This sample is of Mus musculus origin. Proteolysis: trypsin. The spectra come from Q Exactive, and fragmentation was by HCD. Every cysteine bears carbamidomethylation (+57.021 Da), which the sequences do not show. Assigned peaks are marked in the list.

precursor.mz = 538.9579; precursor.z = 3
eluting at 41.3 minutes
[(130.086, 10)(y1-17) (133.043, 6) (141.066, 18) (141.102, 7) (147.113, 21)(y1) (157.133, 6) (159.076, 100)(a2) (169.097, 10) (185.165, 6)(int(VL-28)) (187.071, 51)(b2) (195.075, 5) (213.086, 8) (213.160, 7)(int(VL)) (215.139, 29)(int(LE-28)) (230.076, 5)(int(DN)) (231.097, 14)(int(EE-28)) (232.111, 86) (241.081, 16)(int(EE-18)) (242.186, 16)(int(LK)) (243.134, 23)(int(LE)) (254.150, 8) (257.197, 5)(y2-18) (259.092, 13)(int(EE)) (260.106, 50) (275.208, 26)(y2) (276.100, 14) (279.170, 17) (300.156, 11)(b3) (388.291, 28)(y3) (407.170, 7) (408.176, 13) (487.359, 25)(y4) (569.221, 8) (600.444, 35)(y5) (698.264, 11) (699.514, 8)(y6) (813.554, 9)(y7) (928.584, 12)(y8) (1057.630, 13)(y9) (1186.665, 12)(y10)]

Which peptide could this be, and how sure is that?
DALEEEDNVLVLKK [almost certain, 99%]

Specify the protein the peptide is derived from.
Protein disulfide-isomerase (P4hb, P09103), residues 20 to 33.

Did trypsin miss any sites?
1 in total, after K13.

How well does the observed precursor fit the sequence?
theoretical_mz=538.9577; error=+0.4 ppm.

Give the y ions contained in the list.
y1, y2, y3, y4, y5, y6, y7, y8, y9 and y10.